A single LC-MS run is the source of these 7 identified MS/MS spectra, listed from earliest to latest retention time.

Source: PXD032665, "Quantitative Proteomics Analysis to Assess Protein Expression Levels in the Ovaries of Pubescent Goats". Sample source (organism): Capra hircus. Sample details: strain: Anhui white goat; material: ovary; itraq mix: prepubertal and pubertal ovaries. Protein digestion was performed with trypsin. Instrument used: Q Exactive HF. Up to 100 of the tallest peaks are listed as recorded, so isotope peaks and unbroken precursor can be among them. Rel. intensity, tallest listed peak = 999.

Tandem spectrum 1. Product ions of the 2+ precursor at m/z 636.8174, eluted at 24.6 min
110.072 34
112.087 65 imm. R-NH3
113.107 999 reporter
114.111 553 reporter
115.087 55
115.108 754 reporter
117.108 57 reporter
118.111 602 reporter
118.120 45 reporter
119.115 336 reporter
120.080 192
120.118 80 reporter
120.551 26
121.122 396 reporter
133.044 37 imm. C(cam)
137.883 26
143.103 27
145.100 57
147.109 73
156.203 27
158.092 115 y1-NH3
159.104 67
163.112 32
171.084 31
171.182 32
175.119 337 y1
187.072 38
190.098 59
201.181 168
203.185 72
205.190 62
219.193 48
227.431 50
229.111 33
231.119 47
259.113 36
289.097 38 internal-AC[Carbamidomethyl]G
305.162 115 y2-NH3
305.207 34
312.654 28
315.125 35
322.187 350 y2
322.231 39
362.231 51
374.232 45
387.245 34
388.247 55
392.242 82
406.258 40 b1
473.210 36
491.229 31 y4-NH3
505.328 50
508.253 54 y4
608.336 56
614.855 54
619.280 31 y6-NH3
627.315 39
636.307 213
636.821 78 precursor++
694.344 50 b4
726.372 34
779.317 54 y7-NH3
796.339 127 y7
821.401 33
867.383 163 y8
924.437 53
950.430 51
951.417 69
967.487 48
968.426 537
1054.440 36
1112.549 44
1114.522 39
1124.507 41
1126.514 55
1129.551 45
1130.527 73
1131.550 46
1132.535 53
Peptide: [iTRAQ8plex]-TAC[Carbamidomethyl]GAGEFR, probability 98%
Species: Capra hircus
Measured neutral mass: 1271.620 Da

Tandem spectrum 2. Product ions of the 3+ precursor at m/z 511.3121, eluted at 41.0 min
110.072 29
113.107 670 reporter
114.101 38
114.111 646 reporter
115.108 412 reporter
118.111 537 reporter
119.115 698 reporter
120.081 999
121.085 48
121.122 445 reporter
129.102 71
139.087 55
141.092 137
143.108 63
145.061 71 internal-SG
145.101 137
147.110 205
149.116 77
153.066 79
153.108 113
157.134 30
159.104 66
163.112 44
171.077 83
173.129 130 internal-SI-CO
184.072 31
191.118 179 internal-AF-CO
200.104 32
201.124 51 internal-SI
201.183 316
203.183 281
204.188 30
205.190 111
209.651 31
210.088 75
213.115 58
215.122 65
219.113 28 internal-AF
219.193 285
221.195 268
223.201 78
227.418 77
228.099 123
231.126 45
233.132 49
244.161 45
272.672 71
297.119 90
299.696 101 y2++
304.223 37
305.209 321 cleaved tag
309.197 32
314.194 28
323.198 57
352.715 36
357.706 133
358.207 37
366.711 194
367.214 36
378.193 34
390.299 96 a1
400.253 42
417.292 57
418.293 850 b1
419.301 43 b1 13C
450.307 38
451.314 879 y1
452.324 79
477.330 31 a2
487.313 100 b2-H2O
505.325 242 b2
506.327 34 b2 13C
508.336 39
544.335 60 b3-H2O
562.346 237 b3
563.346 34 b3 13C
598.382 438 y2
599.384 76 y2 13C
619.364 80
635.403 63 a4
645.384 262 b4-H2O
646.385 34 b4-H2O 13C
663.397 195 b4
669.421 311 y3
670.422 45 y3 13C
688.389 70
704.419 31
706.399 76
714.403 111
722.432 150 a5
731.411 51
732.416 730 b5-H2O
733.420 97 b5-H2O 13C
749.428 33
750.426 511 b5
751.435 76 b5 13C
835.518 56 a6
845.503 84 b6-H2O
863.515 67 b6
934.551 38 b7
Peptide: [iTRAQ8plex]-ISGTSIAFK[iTRAQ8plex], probability 99%
Measured neutral mass: 1530.914 Da

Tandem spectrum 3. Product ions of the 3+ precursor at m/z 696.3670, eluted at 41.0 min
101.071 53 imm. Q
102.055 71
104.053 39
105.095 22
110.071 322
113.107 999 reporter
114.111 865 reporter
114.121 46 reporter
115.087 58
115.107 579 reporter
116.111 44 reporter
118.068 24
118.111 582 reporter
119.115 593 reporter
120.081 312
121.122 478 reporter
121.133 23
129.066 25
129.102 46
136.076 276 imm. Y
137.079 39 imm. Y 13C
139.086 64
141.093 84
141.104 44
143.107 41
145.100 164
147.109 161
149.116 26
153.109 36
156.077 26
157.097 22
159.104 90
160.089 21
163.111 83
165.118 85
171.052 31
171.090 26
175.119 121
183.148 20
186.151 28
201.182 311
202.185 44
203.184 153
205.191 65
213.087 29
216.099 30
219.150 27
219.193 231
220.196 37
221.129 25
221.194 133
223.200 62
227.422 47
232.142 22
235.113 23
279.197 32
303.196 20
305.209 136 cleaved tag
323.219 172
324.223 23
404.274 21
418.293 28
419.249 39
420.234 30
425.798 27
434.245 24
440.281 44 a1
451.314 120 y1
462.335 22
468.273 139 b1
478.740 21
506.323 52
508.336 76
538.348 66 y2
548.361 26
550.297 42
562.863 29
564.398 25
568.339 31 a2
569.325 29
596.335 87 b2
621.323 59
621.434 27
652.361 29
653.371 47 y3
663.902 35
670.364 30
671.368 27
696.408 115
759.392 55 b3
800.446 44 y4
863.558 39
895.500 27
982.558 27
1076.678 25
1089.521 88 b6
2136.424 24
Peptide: [iTRAQ8plex]-YQYNTDVVFDSK[iTRAQ8plex], probability 99%
Measured neutral mass: 2086.079 Da

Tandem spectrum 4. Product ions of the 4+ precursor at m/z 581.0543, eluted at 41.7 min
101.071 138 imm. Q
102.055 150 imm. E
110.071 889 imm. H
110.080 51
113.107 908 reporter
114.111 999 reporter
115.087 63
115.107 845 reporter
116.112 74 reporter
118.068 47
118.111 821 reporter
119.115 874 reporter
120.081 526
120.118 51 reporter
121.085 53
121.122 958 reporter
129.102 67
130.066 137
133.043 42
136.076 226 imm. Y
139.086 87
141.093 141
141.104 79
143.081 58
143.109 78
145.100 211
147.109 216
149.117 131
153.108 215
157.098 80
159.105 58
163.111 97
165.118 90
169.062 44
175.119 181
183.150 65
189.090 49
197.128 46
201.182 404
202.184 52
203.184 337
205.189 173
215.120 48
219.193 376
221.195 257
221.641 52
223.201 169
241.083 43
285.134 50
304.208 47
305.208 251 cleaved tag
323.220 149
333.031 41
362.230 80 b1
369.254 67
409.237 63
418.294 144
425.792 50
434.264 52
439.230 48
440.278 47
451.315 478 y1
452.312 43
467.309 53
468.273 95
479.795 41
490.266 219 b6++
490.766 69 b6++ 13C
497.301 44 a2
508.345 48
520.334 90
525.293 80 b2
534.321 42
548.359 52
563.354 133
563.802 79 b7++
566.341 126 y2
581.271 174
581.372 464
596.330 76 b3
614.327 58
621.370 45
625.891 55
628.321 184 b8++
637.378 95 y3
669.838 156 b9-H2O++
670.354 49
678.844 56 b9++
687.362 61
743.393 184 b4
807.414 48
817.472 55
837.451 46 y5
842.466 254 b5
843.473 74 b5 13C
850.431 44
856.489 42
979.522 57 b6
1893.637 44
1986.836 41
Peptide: [iTRAQ8plex]-GYAFVHFETQEAADK[iTRAQ8plex], probability 99%
Measured neutral mass: 2320.188 Da

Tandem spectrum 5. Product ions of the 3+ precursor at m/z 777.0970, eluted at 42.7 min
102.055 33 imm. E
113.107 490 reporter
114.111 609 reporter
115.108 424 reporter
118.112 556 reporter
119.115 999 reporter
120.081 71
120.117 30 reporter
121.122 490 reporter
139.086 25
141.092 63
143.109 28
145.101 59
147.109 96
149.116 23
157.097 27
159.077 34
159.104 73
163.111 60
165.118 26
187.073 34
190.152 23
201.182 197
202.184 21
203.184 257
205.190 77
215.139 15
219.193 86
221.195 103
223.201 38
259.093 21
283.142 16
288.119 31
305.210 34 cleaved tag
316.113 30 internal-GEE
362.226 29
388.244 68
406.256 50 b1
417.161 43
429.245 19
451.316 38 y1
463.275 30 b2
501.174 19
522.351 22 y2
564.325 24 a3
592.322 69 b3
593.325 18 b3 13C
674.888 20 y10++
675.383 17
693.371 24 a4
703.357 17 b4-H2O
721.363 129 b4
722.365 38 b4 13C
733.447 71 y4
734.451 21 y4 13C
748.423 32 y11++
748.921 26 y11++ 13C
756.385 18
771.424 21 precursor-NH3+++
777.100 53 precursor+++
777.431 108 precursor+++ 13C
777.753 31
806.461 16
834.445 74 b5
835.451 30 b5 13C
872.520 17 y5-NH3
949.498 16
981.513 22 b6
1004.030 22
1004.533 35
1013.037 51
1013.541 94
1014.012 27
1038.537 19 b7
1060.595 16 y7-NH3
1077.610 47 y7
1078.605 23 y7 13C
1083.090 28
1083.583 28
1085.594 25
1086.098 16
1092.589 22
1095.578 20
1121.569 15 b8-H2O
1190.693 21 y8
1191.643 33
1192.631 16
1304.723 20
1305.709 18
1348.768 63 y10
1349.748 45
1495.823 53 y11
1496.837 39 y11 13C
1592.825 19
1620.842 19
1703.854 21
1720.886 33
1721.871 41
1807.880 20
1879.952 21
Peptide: [iTRAQ8plex]-TGEEIFGTIGMRPNAK[iTRAQ8plex], probability 99%
Species: Capra hircus
Measured neutral mass: 2328.269 Da

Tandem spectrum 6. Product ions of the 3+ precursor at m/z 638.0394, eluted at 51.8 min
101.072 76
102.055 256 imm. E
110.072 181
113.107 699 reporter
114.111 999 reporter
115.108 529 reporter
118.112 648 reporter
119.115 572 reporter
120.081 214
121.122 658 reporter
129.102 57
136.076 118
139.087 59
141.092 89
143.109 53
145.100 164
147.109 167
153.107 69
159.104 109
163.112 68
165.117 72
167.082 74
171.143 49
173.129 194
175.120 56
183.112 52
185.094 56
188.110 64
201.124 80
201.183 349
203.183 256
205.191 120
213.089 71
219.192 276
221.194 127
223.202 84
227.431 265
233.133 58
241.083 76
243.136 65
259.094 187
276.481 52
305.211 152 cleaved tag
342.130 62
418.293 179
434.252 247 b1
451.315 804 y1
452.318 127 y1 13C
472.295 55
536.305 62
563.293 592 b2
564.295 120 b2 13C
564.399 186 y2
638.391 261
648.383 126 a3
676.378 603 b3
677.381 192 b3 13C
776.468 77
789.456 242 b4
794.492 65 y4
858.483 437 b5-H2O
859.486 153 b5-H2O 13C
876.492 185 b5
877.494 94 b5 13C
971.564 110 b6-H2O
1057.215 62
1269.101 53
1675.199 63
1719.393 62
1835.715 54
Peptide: [iTRAQ8plex]-EELLSLEETIK[iTRAQ8plex], probability 99%
Measured neutral mass: 1911.096 Da

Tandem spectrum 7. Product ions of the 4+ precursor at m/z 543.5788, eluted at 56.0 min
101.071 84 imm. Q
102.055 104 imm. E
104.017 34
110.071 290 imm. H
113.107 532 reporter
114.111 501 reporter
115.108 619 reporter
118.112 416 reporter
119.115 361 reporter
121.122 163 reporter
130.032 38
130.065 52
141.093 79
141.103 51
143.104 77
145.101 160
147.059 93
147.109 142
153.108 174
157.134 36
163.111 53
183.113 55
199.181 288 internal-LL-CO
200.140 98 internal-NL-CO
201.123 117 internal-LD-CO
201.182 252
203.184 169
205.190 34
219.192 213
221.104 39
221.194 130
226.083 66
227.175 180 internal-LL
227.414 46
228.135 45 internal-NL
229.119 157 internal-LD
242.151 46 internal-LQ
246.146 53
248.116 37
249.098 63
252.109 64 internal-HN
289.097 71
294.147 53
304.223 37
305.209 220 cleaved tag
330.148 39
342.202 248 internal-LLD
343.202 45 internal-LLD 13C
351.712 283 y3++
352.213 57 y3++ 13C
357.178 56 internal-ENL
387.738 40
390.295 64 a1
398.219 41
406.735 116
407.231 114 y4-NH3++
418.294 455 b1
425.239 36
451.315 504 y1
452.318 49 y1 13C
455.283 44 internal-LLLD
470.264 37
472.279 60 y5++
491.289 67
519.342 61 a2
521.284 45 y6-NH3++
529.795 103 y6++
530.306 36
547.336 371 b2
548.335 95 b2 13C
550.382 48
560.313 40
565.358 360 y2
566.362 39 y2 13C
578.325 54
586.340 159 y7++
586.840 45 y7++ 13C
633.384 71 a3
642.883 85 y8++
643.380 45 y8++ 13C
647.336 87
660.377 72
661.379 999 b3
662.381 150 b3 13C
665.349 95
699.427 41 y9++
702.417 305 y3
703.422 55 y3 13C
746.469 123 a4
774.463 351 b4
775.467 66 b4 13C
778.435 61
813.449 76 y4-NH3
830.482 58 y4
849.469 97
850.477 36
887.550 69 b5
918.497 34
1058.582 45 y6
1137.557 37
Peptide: [iTRAQ8plex]-LENLLLLDLQHNK[iTRAQ8plex], probability 99%
Species: Capra hircus
Measured neutral mass: 2170.286 Da